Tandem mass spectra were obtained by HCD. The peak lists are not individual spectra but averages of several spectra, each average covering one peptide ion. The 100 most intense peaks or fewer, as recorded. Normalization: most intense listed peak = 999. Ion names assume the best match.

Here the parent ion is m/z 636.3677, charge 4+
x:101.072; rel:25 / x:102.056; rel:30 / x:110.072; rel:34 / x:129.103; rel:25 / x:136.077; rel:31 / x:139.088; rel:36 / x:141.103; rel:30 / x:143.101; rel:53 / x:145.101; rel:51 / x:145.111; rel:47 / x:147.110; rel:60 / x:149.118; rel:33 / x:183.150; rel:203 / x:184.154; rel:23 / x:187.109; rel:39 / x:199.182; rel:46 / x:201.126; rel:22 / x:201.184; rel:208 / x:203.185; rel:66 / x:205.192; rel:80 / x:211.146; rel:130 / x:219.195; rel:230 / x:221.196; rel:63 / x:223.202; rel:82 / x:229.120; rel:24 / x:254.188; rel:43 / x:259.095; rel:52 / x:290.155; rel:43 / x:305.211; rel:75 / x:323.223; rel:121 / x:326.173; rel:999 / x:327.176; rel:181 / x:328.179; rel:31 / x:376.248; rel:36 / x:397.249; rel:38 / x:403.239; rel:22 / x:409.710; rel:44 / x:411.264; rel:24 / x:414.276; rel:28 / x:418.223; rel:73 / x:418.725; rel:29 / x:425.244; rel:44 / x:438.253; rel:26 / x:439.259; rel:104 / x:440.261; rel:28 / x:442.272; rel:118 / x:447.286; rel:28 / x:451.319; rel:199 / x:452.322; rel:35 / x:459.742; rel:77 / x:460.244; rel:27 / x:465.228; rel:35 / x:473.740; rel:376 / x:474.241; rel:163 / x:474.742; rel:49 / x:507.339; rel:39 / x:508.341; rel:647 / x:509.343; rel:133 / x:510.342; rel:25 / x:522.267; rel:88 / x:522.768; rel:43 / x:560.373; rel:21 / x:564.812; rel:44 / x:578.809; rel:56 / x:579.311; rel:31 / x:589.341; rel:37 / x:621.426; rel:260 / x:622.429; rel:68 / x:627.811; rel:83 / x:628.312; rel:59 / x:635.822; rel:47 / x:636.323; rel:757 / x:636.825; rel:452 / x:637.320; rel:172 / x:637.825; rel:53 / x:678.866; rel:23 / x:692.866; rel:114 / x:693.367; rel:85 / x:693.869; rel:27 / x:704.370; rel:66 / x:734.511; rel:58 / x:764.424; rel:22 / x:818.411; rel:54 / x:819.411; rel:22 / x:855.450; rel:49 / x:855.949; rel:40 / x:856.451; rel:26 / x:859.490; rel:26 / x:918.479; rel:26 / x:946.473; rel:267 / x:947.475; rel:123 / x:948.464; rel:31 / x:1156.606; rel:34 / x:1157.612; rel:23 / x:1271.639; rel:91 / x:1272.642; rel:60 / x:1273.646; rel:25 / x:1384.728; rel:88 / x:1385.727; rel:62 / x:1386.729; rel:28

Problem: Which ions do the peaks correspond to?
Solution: y1+ +K[+304.2054] 451.319 | y2+ +G 508.341 | y3+ +L 621.426 | y4+ +L 734.511 | b1+ +[+304.2054]-H 442.272 | b2+ +F 589.341 | b3+ +D 704.370 | b4+ +N 818.411 | b4++ 409.710 | b5+ +Q 946.473 | b5++ 473.740 | b6++ +P 522.267 | b7+ +I 1156.606 | b7++ 578.809 | b8+ +D 1271.639 | b9+ +L 1384.728 | b9++ 692.866 | b12++ +PLD 855.450 | b5-NH3++ 465.228 | b8-NH3++ 627.811 | a1+ 414.276 | a5+ 918.479 | int PI-CO 183.150 | int ID-CO 201.126 | int PI 211.146 | int ID 229.120 | int PID 326.173 | int PLDV 425.244 | int PIDL 439.259 | immonium Q 101.072 | immonium H 110.072 | whole tag 305.211 | int PI-CO iso1 184.154 | int PID iso1 327.176 | int PID iso2 328.179 | int PIDL iso1 440.261 | y1+ iso1 452.322 | b5++ iso1 474.241 | b5++ iso2 474.742 | y2+ iso1 509.343 | y2+ iso2 510.342 | b6++ iso1 522.768 | b7++ iso1 579.311 | y3+ iso1 622.429 | b8-NH3++ iso1 628.312 | b9++ iso1 693.367 | b9++ iso2 693.869 | b4+ iso1 819.411 | b12++ iso1 855.949 | b12++ iso2 856.451 | b5+ iso1 947.475 | b5+ iso2 948.464 | b7+ iso1 1157.612 | b8+ iso1 1272.642 | b8+ iso2 1273.646 | b9+ iso1 1385.727 | b9+ iso2 1386.729

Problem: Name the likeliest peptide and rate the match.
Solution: [+304.2054]-HFDNQPIDLPLDVLLGK[+304.2054]
Confidence: 99%

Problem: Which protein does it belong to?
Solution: Phosphoribosylformylglycinamidine synthase (purL, P15254), residues 592 to 608.